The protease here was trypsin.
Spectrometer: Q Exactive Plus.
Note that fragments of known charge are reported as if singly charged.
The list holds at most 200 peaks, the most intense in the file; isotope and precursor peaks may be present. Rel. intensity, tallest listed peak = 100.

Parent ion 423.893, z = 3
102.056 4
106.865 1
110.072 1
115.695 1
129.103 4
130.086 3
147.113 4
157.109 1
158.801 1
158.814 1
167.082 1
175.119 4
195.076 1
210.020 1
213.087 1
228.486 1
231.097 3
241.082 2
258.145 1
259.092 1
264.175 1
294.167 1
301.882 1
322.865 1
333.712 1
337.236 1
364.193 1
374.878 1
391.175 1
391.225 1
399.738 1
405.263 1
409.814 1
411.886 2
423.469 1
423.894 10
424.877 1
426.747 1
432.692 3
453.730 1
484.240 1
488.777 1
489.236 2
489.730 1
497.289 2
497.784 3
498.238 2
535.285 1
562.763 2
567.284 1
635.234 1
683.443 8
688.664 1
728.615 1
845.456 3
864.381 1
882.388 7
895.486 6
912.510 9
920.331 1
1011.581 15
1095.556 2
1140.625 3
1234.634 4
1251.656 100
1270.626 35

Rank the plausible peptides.
EEVNDRPVRR
ID confidence: secure, 99%

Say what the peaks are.
102.056 = a(1), 157.109 = y(1)-H2O, 175.119 = y(1), 231.097 = a(2), 241.082 = b(2)-H2O, 259.092 = b(2), 264.175 = y(4)++, 333.712 = y(5)-NH3++, 391.225 = y(6)-NH3++, 399.738 = y(6)++, 423.894 = precursor+++, 497.289 = y(8)-H2O++, 497.784 = y(8)-NH3++, 683.443 = y(5), 895.486 = y(7)-NH3, 912.510 = y(7), 1011.581 = y(8), 1095.556 = b(9), 1140.625 = y(9)